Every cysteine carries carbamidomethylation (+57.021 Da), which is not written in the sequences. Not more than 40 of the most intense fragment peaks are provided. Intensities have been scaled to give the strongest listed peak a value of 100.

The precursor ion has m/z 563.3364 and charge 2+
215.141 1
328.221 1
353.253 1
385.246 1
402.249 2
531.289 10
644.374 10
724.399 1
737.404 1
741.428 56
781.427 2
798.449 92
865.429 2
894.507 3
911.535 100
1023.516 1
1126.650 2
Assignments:
- b2, 215.141
- b3, 328.221
- b4, 385.246
- y3, 402.249
- y4, 531.289
- y5, 644.374
- y6-NH3, 724.399
- y6, 741.428
- y7-NH3, 781.427
- y7, 798.449
- y8-NH3, 894.507
- y8, 911.535
Assignment: TILGPIENIR (confidence 99%)
Modified residues: none; Chemical formula: C50H88N14O15; Monoisotopic mass: 1124.6554 Da; Matched intensity: 97%; Backbone bonds with an ion: 6 of 9; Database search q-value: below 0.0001

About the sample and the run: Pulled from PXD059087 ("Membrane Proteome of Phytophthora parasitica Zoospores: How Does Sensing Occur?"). The sample under study is from Phytophthora nicotianae. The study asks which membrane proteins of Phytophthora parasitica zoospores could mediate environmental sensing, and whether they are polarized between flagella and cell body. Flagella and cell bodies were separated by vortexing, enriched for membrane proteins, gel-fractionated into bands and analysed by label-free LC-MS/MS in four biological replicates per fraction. The sample: material: zoospore flagella membrane fraction; time: zoospore stage; medium: V8 liquid medium, then 2% water agar for 7 days, zoospores released in water; extract: membrane-enriched (Mem-PER), SDS-PAGE gel band in-gel tryptic digest. The enzyme used for digestion was trypsin. Spectra from timsTOF Pro.